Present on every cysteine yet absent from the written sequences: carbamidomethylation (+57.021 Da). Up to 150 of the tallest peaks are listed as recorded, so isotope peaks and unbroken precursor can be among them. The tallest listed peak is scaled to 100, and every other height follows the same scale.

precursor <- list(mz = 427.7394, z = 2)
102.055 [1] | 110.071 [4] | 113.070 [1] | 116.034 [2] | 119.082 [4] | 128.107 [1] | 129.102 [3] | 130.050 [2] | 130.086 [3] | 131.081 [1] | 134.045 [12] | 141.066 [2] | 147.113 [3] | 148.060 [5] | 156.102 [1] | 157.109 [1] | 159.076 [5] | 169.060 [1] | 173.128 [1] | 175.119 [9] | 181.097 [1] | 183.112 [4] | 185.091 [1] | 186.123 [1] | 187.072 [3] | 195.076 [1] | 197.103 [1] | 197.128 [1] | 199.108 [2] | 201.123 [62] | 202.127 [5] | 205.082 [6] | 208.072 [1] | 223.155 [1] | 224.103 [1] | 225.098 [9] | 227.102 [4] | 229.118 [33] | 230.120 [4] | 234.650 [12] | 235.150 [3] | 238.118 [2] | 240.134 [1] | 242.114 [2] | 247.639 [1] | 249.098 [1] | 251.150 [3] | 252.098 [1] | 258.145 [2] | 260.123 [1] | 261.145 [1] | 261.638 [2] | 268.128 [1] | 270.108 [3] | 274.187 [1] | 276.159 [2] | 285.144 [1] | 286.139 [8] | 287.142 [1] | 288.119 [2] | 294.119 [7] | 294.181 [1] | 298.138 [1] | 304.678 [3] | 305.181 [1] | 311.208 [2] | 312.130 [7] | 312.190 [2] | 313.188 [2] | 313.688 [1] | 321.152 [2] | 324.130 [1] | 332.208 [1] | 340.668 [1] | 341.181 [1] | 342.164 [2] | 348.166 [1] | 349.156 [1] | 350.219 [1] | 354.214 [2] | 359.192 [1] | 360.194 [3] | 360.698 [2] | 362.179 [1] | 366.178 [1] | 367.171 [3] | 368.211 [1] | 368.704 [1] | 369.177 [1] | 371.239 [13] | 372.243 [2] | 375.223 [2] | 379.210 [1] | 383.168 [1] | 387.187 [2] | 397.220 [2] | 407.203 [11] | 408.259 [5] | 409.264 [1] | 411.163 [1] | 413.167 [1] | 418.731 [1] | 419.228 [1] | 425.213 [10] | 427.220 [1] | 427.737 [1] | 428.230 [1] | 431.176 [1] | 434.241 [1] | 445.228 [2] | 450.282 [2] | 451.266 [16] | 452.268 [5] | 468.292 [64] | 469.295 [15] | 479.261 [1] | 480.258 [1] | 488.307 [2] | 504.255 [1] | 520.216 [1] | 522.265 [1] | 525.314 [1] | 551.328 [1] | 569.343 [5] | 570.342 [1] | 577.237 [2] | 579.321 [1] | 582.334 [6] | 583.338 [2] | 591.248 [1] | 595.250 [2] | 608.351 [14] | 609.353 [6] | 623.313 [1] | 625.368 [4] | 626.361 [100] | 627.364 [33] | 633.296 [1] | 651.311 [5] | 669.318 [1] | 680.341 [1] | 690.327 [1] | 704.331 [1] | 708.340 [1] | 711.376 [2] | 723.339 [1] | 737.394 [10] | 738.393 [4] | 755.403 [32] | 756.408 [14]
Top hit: VEGTPPVR
Conf.: very high, 99%
Other possibilities: -
Mods: none
Share of listed intensity explained: 70%
Stretches of unproven order: none
Labelled peaks: y6 (626.36); y4 (468.29); a2 (201.12); y6 isotope (627.36); b2 (229.12); y7 (755.40); y4-NH3 (451.27); y4 isotope (469.30); y7 isotope (756.41); y6-H2O (608.35); y3 (371.24); y4++ (234.65); y7-H2O (737.39); y1 (175.12); b3 (286.14); y6-H2O isotope (609.35); a2 isotope (202.13); internal-GT (159.08); y4-NH3 isotope (452.27); y5 (569.34); y7-H2O isotope (738.39); b2 isotope (230.12); y6-H2O++ (304.68); internal-EGT-H2O (270.11); y4++ isotope (235.15); internal-EG (187.07); y3-NH3 (354.21); y4-H2O (450.28); y3 isotope (372.24); a3 (258.15); internal-GT-H2O (141.07); internal-EGT (288.12); b4 (387.19); internal-TP (199.11); internal-PPV (294.18); internal-PV (197.13); y5 isotope (570.34); internal-EG-H2O (169.06); a4 (359.19); y6-H2O++ isotope (305.18); imm(E) (102.06); internal-GT-CO (131.08); prec++ (427.74); b3 isotope (287.14); b4-H2O (369.18); y2 (274.19); internal-TP-H2O (181.10); prec-H2O++ (418.73); y5-H2O (551.33); y1-H2O (157.11); b3-H2O (268.13)

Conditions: Sample conditions: run type: standard. MS2 fragmentation method: HCD. Source: synthetic peptides.